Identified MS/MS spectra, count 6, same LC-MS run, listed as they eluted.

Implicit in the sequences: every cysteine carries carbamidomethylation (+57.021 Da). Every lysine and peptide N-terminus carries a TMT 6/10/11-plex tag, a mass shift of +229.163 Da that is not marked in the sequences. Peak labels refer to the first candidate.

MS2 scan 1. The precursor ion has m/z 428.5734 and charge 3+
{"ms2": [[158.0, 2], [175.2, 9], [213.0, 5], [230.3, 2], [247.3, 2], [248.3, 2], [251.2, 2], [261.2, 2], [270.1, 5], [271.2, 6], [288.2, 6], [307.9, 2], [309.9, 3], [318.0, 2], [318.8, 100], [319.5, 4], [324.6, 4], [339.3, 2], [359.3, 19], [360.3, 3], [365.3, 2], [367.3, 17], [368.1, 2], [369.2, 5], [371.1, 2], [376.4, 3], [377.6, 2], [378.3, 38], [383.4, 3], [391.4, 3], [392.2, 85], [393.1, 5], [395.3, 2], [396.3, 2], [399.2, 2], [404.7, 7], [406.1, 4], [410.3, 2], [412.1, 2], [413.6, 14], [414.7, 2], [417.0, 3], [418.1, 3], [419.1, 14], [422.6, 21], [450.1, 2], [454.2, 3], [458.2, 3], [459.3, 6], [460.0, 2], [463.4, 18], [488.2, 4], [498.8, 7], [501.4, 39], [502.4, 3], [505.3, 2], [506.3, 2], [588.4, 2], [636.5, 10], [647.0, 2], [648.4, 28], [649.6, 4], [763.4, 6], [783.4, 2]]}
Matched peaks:
- y1 +R, 175.2
- y2 +L, 288.2
- y3 +A, 359.3
- y5 +AA, 501.4
- y6 +F, 648.4
- y7 +D, 763.4
- y9²⁺ +GP, 459.3
- b1 +H, 367.3
- b4 +GPD, 636.5
- b4²⁺, 318.8
- b5 +F, 783.4
- b5²⁺, 392.2
- b7²⁺ +AA, 463.4
- b8²⁺ +A, 498.8
- y2-NH3, 271.2
- parent-H2O³⁺, 422.6
- y3 M+1, 360.3
- b1 M+1, 368.1
- y5 M+1, 502.4
- y6 M+1, 649.6
Interpretation: HGPDFAAALR
ID confidence: secure
Backbone bonds with an ion: 7 of 9
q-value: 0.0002
Taxon: Paratrimastix pyriformis

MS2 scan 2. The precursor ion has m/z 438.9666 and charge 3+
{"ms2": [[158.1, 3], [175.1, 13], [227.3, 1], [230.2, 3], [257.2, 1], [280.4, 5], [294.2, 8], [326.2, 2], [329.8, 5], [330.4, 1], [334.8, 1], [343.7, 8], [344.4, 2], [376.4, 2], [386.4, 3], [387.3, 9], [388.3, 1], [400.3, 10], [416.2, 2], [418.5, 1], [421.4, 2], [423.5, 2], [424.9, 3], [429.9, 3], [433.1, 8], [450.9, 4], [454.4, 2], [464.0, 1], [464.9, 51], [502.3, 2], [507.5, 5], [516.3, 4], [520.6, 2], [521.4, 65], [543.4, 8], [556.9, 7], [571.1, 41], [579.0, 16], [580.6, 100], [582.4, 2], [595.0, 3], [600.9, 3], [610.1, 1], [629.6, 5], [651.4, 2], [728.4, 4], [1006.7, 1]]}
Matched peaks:
- y1 +R, 175.1
- y3 +LV, 387.3
- y4 +E, 516.3
- y6 +VI, 728.4
- b1²⁺ +K, 294.2
- b2²⁺ +V, 343.7
- b3²⁺ +I, 400.3
- b4²⁺ +E, 464.9
- b5²⁺ +L, 521.4
- b6²⁺ +V, 571.1
- y1-NH3, 158.1
- parent-H2O³⁺, 433.1
- y3 M+1, 388.3
Interpretation: KVIELVR
ID confidence: secure
Backbone bonds with an ion: 6 of 6
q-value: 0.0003
Taxon: Paratrimastix pyriformis

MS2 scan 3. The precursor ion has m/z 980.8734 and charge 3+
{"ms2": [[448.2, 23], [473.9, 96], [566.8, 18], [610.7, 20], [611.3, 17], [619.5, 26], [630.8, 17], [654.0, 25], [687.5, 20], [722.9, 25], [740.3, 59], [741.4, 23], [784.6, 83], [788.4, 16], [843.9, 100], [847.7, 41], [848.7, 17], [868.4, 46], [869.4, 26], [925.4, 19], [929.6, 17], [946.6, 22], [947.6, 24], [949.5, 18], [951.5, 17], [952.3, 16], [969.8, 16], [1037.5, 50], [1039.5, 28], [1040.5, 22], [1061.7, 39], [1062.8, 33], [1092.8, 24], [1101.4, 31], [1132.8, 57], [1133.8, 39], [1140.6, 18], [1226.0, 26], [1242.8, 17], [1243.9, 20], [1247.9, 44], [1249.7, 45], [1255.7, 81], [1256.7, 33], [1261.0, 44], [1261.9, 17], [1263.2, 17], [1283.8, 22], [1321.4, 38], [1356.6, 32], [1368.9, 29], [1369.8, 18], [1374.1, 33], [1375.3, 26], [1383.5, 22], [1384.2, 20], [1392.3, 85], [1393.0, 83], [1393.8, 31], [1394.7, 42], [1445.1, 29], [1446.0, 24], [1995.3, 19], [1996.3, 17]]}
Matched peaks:
- y3 +NKK, 847.7
- y4 +V, 946.6
- y4²⁺, 473.9
- y5 +D, 1061.7
- y6 +A, 1132.8
- y7 +Q, 1261.0
- y8 +L, 1374.1
- y8²⁺, 687.5
- y9 +A, 1445.1
- y11²⁺ +LQ, 843.9
- y13²⁺ +TD, 951.5
- y15²⁺ +GN, 1037.5
- y16²⁺ +Q, 1101.4
- b2 +AF, 448.2
- b3 +Y, 611.3
- b5 +EQ, 868.4
- b6 +G, 925.4
- b7 +N, 1039.5
- b8 +T, 1140.6
- b9 +D, 1255.7
- b10 +L, 1368.9
- b12²⁺ +QA, 784.6
- b16, 1995.3
- y4-NH3, 929.6
- y7-H2O, 1242.8
- y7-NH3, 1243.9
- b4 or b11-H2O²⁺, 740.3
- y3 M+1, 848.7
- b5 M+1, 869.4
- b7 M+1, 1040.5
- y5 M+1, 1062.8
- y6 M+1, 1133.8
- b9 M+1, 1256.7
- y7 M+1, 1261.9
- b10 M+1, 1369.8
- y8 M+1, 1375.3
- y9 M+1, 1446.0
- b16 M+1, 1996.3
Interpretation: AFYEQGNTDLQALQADVNKK
ID confidence: secure
Backbone bonds with an ion: 16 of 19
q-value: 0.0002
Taxon: Paratrimastix pyriformis

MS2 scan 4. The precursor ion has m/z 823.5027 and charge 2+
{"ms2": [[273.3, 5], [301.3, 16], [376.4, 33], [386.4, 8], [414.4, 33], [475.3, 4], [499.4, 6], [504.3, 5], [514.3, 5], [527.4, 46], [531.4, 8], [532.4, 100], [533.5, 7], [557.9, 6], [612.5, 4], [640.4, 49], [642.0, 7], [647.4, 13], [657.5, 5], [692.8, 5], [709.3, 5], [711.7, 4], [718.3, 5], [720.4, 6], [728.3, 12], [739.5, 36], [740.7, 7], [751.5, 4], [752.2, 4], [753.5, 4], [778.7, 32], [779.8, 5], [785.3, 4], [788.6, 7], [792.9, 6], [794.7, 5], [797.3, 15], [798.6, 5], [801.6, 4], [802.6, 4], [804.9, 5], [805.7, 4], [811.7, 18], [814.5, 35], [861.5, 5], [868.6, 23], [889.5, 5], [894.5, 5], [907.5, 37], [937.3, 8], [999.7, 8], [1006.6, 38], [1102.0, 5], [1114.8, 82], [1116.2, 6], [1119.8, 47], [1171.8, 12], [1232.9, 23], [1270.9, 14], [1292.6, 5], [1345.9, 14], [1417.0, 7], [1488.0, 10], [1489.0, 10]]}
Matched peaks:
- y1 +K, 376.4
- y2 +V, 475.3
- y3 +G, 532.4
- y4 +D, 647.4
- y5 +M, 778.7
- y6 +E, 907.5
- y7 +V, 1006.6
- y8 +L, 1119.8
- y9 +I, 1232.9
- y10 +L, 1345.9
- b1 +A, 301.3
- b2 +L, 414.4
- b3 +I, 527.4
- b4 +L, 640.4
- b5 +V, 739.5
- b6 +E, 868.6
- b7 +M, 999.7
- b8 +D, 1114.8
- b9 +G, 1171.8
- b10 +V, 1270.9
- y3-H2O, 514.3
- y6-H2O, 889.5
- a1, 273.3
- a2, 386.4
- a3, 499.4
- a4, 612.5
- a5, 711.7
- parent-H2O²⁺, 814.5
- y3 M+1, 533.5
- y5 M+1, 779.8
Interpretation: ALILVEMDGVK
ID confidence: secure
Backbone bonds with an ion: 10 of 10
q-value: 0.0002
Taxon: Paratrimastix pyriformis

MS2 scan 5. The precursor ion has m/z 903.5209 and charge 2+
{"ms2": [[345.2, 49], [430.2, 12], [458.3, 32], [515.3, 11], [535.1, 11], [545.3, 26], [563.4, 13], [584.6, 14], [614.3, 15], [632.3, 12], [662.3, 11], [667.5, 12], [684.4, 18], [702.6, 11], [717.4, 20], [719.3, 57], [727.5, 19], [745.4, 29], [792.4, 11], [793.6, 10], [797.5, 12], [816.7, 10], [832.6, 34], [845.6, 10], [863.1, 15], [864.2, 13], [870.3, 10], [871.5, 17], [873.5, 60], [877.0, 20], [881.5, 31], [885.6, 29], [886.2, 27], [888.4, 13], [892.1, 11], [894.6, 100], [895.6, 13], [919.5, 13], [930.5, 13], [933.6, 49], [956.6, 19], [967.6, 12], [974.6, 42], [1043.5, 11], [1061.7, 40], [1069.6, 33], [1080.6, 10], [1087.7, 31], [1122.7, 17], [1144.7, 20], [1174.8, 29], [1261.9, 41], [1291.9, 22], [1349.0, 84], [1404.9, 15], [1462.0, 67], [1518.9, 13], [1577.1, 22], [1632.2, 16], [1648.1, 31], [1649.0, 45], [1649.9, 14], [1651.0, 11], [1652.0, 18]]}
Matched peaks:
- y4, 515.3
- y5 +F, 662.3
- y6 +G, 719.3
- y7 +I, 832.6
- y8 +T, 933.6
- y9 +Q, 1061.7
- y10 +L, 1174.8
- y11 +S, 1261.9
- y12 +S, 1349.0
- y13 +L, 1462.0
- b1 +D, 345.2
- b2 +L, 458.3
- b3 +S, 545.3
- b4 +S, 632.3
- b5 +L, 745.4
- b6 +Q, 873.5
- b7 +T, 974.6
- b8 +I, 1087.7
- b9 +G, 1144.7
- b10 +F, 1291.9
- b11 +L, 1404.9
- b12 +N, 1518.9
- b13 +L, 1632.2
- b4-H2O, 614.3
- b5-H2O, 727.5
- b7-H2O, 956.6
- b8-H2O, 1069.6
- a2, 430.2
- a5, 717.4
- a6, 845.6
- parent-H2O²⁺, 894.6
Interpretation: DLSSLQTIGFLNLR
ID confidence: secure
Backbone bonds with an ion: 13 of 13
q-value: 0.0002
Taxon: Paratrimastix pyriformis

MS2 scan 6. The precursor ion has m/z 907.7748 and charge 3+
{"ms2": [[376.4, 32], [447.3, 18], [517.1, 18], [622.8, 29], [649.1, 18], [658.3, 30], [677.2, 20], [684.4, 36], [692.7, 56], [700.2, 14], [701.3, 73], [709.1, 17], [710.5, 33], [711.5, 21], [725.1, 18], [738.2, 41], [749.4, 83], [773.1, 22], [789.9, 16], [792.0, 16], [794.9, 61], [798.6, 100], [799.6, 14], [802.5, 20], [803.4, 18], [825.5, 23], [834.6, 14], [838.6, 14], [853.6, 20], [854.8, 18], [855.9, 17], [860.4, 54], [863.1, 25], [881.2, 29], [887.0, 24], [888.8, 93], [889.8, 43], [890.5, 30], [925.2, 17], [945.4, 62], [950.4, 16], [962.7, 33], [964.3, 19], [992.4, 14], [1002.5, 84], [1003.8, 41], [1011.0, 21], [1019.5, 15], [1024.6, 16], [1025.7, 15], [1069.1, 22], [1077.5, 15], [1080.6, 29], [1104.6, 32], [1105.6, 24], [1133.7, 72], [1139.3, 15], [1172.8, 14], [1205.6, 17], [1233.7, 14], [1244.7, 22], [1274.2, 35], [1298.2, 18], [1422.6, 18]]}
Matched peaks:
- y6, 684.4
- y7 +N, 798.6
- y8 +F, 945.4
- y9 +G, 1002.5
- y10 +M, 1133.7
- b5, 701.3
- b8 +PPE, 1024.6
- b10 +GY, 1244.7
- b11²⁺ +A, 658.3
- b12²⁺ +C, 738.2
- b13²⁺ +L, 794.9
- b14²⁺ +M, 860.4
- b15²⁺ +G, 888.8
- b17²⁺ +FN, 1019.5
- b22²⁺, 1274.2
- y17²⁺ or b16²⁺, 962.7
- y7 M+1, 799.6
Interpretation: GPADMPPEGYACLMGFNPVELAR
ID confidence: probable
Backbone bonds with an ion: 11 of 22
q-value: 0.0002
Taxon: Paratrimastix pyriformis

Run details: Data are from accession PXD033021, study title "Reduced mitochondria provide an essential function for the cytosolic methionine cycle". Biological source: Paratrimastix pyriformis. The study maps the subcellular proteome of the free-living anaerobic flagellate Paratrimastix pyriformis, which has reduced mitochondria, using LOPIT. Differential centrifugation fractions were TMT-labelled, pooled into one multiplex and split into high-pH reversed-phase fractions, to assign proteins to organelles including those of one-carbon folate metabolism. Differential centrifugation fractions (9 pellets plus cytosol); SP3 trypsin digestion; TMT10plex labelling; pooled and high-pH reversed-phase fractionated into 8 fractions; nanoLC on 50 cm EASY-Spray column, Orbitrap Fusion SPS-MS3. The sample: material: cells; tmt channels: differential centrifugation subcellular fractions (LOPIT). Protease: trypsin. Instrument used: Orbitrap Fusion. Fragmentation used: CID. MS2 resolution: low (0.5 m/z tolerance).